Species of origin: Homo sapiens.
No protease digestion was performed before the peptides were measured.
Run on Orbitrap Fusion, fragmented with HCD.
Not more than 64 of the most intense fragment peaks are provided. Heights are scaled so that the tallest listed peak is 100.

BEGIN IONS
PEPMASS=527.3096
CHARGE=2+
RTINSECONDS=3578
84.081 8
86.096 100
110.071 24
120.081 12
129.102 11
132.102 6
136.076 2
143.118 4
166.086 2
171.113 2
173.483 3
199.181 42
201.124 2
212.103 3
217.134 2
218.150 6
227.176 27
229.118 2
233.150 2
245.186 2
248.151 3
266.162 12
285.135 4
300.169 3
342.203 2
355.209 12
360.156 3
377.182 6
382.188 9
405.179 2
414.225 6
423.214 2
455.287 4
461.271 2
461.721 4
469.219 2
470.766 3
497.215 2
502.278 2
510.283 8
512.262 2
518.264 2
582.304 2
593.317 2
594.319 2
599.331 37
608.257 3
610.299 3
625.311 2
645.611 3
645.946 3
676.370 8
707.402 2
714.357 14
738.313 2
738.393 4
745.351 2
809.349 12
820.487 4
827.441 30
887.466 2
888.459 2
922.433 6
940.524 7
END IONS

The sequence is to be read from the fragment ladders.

Charge 2+ and m/z 527.3096 put the neutral mass of the precursor at 1052.605 Da.

y ladder as read from the C-terminus, with water plus a proton (19.018) as the base:
y2 218.150: +199.132 = possibly A + K
y3 355.209: +137.059 = H
y4 502.278: +147.069 = F
y5 599.331: +97.053 = P
y6 714.357: +115.026 = D
y7 827.441: +113.084 = L/I
y8 940.524: +113.083 = L/I
From: last y ion; to: whole peptide (MH+); difference: 113.09 = L/I

b fragments, read from the N-terminus, starting with one proton (1.007):
b2 227.176: +226.169 = a mass that would fit L/I + L/I
b4 455.287: +228.111 = possibly D + L/I, or E + V, or M + P

Partial sequence: LLLDPFH[199.132]. I and L are not distinguished.

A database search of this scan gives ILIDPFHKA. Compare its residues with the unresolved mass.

199.132 = KA (calculated 199.132)
The peptide's calculated mass is 1052.602 Da.

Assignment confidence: very high, 99%
Annotated peaks:
ion	m/z
y2	218.150
y3	355.209
y4	502.278
y5	599.331
y5^2	300.169
y6	714.357
y7	827.441
y7^2	414.225
y8	940.524
y8^2	470.766
b2	227.176
b4	455.287
y2-NH3	201.124
y5-NH3	582.304
a2	199.181
internal ID	229.118
internal HK	266.162
internal FH	285.135
internal LID	342.203
internal DPF	360.156
internal PFH	382.188
internal DPFH	497.215
internal PFHK	510.283
immonium K-NH3	84.081
immonium L/I	86.096
immonium H	110.071
immonium F	120.081